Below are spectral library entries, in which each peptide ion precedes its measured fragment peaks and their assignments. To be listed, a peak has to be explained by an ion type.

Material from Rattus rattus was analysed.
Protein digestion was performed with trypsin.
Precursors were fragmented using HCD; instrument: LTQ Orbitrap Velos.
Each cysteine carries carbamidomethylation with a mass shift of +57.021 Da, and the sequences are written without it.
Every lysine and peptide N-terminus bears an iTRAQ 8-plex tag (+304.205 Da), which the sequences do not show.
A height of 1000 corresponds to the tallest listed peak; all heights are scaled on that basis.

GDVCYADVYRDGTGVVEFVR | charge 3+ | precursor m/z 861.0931
- 112.087 = 36 = imm R-17
- 133.043 = 59 = imm C(cam)
- 136.076 = 290 = imm Y
- 158.092 = 86 = y1-17
- 175.119 = 634 = y1
- 219.149 = 62 = internal-FV-28
- 229.118 = 39 = internal-VE
- 247.144 = 39 = internal-FV
- 257.161 = 106 = y2-17
- 274.187 = 47 = y2
- 305.210 = 77 = tag ion
- 350.136 = 38 = internal-YAD
- 362.230 = 174 = b1
- 404.230 = 79 = y3-17
- 421.256 = 343 = y3
- 477.256 = 710 = b2
- 510.166 = 54 = internal-CYAD
- 534.268 = 45 = internal-DVYR
- 550.298 = 82 = y4
- 576.326 = 201 = b3
- 649.367 = 91 = y5
- 699.363 = 60 = y12^2
- 708.365 = 38 = a4
- 736.356 = 207 = b4
- 748.896 = 1000 = y13^2
- 805.456 = 109 = y7
- 809.875 = 107 = b11^2
- 841.927 = 52 = y15^2
- 855.088 = 42 = p-18^3
- 855.422 = 90 = p-17^3
- 899.419 = 90 = b5
- 906.511 = 44 = y8
- 917.421 = 154 = b14^2
- 923.462 = 70 = y16^2
- 963.526 = 455 = y9
- 966.955 = 171 = b15^2
- 970.459 = 54 = b6
- 1003.476 = 104 = y17^2
- 1016.490 = 82 = b16^2
- 1053.009 = 471 = y18^2
- 1060.546 = 38 = y10-18
- 1078.553 = 175 = y10
- 1081.012 = 160 = b17^2
- 1085.486 = 278 = b7
- 1110.522 = 74 = y19^2
- 1154.546 = 44 = b18^2
- 1184.554 = 50 = b8
Conf.: 99%